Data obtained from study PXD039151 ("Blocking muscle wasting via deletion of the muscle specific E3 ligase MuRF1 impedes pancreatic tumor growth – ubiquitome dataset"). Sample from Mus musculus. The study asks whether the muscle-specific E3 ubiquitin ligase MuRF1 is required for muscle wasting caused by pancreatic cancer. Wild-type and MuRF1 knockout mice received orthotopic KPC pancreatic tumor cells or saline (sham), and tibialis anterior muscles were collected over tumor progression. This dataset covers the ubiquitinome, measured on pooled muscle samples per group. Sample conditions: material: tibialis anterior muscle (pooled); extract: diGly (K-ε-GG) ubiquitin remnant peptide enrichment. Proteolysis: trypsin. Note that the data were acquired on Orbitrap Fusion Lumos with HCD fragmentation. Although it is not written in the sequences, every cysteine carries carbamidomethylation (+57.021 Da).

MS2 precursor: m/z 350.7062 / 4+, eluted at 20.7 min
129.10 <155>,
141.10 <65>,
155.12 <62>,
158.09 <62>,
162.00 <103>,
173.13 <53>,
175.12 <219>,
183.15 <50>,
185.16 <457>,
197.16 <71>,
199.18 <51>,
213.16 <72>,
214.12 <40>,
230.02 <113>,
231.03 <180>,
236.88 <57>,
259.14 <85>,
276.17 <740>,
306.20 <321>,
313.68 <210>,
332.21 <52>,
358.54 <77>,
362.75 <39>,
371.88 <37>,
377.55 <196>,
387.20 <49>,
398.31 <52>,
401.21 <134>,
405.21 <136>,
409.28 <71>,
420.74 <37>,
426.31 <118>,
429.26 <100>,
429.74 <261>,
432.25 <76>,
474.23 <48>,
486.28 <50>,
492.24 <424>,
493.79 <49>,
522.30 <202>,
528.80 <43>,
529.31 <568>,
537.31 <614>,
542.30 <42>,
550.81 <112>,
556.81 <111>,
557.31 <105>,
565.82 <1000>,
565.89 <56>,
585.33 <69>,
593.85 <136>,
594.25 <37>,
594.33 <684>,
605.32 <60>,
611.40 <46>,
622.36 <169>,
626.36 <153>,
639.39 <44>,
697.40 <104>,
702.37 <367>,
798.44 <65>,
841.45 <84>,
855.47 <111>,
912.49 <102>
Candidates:
  VISK[+114.0429]RPISETR: 99%
PTMs: a diglycine remnant of ubiquitin on K4
Intensity explained: 40%
Bond coverage: 9 of 10
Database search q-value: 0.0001
From protein: Titin (Ttn, A2ASS6)
Protein positions: 29990-30000
Protein's organism: Mus musculus
Observed mass: 1398.796 Da
Residues whose order the peaks leave open: V1-I2
Ion assignments: 158.09 y_1-NH3, 175.12 y_1, 185.16 a_2, 213.16 b_2, 259.14 y_2-NH3, 276.17 y_2, 387.20 y_3-H2O, 405.21 y_3, 420.74 y_7-H2O++, 429.74 y_7++, 474.23 y_4-H2O, 486.28 SK[+114.0429]R internal, 492.24 y_4, 542.30 y_8-NH3++, 550.81 y_8++, 585.33 y_9-H2O++, 594.33 y_9++, 605.32 y_5, 702.37 y_6, 841.45 y_7-NH3